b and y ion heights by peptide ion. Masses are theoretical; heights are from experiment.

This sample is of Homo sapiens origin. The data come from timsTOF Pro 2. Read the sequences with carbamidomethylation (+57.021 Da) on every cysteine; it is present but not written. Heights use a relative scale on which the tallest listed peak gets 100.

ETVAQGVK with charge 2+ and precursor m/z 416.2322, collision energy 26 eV
502.298 100.00 y5; 601.367 92.43 y6
431.261 46.07 y4; 303.203 45.14 y3
702.414 22.42 y7; 330.166 16.66 b3
231.098 11.82 b2; 246.181 7.88 y2
685.352 6.67 b7

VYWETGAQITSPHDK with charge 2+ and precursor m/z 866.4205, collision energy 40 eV
449.218 100.00 b3; 679.309 86.87 b5
996.511 73.78 y9; 578.261 72.12 b4
496.251 62.30 y4; 935.426 59.03 b8
736.330 54.10 b6; 797.415 49.17 y7
684.331 45.90 y6; 925.474 42.63 y8
1154.580 42.63 y11; 263.139 37.70 b2
1053.532 36.06 y10; 399.199 34.42 y3
583.283 32.79 y5; 807.367 16.39 b7

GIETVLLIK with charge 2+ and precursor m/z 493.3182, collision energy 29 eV
373.281 100.00 y3; 486.365 65.33 y4
613.356 58.64 b6; 815.524 36.01 y7
686.481 32.01 y6; 726.440 32.01 b7
585.433 29.32 y5; 260.197 17.33 y2

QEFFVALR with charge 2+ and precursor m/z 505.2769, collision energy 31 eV
359.240 100.00 y3; 458.309 85.35 y4
752.445 78.66 y6; 605.377 69.34 y5
881.488 18.66 y7; 288.203 17.33 y2

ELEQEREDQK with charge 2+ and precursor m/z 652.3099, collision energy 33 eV
275.171 100.00 y2; 390.198 80.66 y3
785.379 75.83 b6; 1061.486 72.56 y8
914.421 64.50 b7; 1029.448 58.06 b8
243.134 45.17 b2; 372.177 45.17 b3
1157.507 43.55 b9; 675.342 35.47 y5
932.443 19.36 y7; 519.241 17.74 y4
804.385 16.13 y6

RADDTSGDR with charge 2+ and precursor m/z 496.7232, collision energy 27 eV
343.172 100.00 b3; 646.279 78.96 b6
535.247 75.44 y5; 650.274 59.67 y6
836.338 50.88 y8; 703.301 40.36 b7
458.199 17.54 b4; 559.247 17.54 b5

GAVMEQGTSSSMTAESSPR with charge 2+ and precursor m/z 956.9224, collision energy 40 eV
446.236 100.00 y4; 616.276 80.96 b6
747.363 72.61 y7; 1297.569 63.09 y13
228.134 58.35 b3; 359.175 53.56 b4
861.377 46.44 b9; 359.204 45.24 y3
948.409 44.04 b10; 1139.500 44.04 y11
673.297 42.85 b7; 488.217 38.09 b5
272.172 35.72 y2; 646.315 34.52 y6
575.278 29.76 y5; 965.436 27.39 y9
1425.627 27.39 y14; 774.345 13.10 b8
878.404 11.90 y8

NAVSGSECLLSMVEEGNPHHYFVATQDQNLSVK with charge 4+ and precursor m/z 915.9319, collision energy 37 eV
372.188 100.00 b4; 1028.006 65.67 y18²⁺
803.426 52.25 y7; 516.770 49.24 y9²⁺
1032.532 40.31 y9; 285.156 32.84 b3
1315.619 32.84 y23²⁺; 1103.569 16.42 y10